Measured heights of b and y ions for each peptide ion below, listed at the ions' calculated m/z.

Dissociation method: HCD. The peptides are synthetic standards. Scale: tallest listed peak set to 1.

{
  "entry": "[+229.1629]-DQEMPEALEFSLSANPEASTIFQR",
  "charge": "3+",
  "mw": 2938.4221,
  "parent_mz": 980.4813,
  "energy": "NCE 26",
  "ms2": [[175.119, 0.060, "y(1)+"], [303.178, 0.060, "y(2)+"], [450.246, 0.150, "y(3)+"], [524.775, 0.100, "y(9)++"], [563.330, 0.040, "y(4)+"], [664.378, 0.070, "y(5)+"], [733.339, 0.370, "b(4)+"], [751.410, 0.100, "y(6)+"], [822.447, 0.100, "y(7)+"], [951.489, 0.250, "y(8)+"], [1030.471, 0.410, "b(7)+"], [1048.542, 1.000, "y(9)+"], [1143.555, 0.360, "b(8)+"], [1162.585, 0.500, "y(10)+"], [1233.622, 0.240, "y(11)+"], [1272.598, 0.230, "b(9)+"], [1320.654, 0.410, "y(12)+"], [1419.666, 0.140, "b(10)+"], [1433.738, 0.070, "y(13)+"], [1619.782, 0.050, "b(12)+"]]
}

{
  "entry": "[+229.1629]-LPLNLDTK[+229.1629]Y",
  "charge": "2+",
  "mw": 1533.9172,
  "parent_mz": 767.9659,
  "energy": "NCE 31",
  "ms2": [[343.254, 0.870, "b(1)+"], [440.307, 0.020, "b(2)+"], [539.339, 0.060, "y(2)+"], [553.391, 0.050, "b(3)+"], [596.842, 0.110, "y(8)++"], [640.387, 0.380, "y(3)+"], [667.434, 0.060, "b(4)+"], [677.429, 0.120, "b(8)++"], [755.414, 0.140, "y(4)+"], [780.518, 0.050, "b(5)+"], [868.498, 0.090, "y(5)+"], [895.545, 0.210, "b(6)+"], [982.541, 0.130, "y(6)+"], [996.593, 0.020, "b(7)+"], [1095.625, 0.050, "y(7)+"], [1192.677, 1.000, "y(8)+"]]
}

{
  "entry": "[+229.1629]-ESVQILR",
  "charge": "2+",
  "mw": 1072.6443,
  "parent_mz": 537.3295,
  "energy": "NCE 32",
  "ms2": [[175.119, 1.000, "y(1)+"], [288.203, 0.100, "y(2)+"], [359.213, 0.210, "b(1)+"], [401.287, 0.030, "y(3)+"], [446.245, 0.100, "b(2)+"], [529.346, 0.060, "y(4)+"], [545.313, 0.250, "b(3)+"], [628.414, 0.070, "y(5)+"], [673.372, 0.870, "b(4)+"], [715.446, 0.300, "y(6)+"], [786.456, 0.810, "b(5)+"], [899.540, 0.430, "b(6)+"]]
}